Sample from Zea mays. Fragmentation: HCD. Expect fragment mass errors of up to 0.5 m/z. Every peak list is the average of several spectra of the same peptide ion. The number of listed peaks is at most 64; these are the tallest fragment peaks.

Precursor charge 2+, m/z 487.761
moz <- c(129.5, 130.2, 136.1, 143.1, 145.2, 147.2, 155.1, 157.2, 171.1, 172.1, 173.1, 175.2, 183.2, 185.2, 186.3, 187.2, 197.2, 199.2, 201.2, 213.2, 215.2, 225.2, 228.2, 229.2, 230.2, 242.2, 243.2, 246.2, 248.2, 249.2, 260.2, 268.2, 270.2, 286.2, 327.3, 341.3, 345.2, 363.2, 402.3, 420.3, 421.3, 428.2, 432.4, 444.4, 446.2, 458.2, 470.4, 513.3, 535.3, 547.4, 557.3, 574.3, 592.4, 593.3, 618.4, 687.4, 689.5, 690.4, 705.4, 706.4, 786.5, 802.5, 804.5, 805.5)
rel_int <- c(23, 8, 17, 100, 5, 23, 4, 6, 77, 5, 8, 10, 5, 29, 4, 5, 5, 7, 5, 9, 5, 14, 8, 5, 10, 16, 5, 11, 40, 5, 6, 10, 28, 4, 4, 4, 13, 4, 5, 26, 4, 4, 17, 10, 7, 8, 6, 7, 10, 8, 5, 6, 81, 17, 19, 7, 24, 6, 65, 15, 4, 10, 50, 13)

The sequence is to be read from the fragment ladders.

Precursor record: m/z 487.761 | charge 2+ | neutral mass 973.507 Da.

Stepping through the y ions from the C-terminus, beginning from water plus a proton (19.018):
y1 147.2: +128.2 = K/Q
y2 248.2: +101.0 = T
y3 363.2: +115.0 = D
y4 420.3: +57.1 = G
y5 535.3: +115.0 = D
y6 592.4: +57.1 = G
y7 705.4: +113.0 = L/I
y8 804.5: +99.1 = V
The last y ion falls 170.0 short of MH+, which corresponds to a gap consistent with A + V, or G + L/I

b series, reading in from the N-terminus, initial value a proton (1.007):
b2 171.1: +170.1 = a gap consistent with A + V, or G + L/I
b3 270.2: +99.1 = V

Combined: {170.1}VLGDGDT(K/Q). These steps give only the mass of each gap. L is written for L/I.

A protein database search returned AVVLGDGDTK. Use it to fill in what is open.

170.1 Da is AV, whose residues add up to 170.106.
Its calculated mass is 973.508 Da, and the precursor gives 973.507.

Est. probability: 99%
Ions assigned:
147.2 y1
248.2 y2
363.2 y3
420.3 y4
535.3 y5
268.2 y5^2+
592.4 y6
705.4 y7
804.5 y8
171.1 b2
270.2 b3
230.2 y2-18
345.2 y3-18
402.3 y4-18
574.3 y6-18
687.4 y7-18
786.5 y8-18
143.1 a2
242.2 a3
421.3 y4 iso1
593.3 y6 iso1
706.4 y7 iso1
805.5 y8 iso1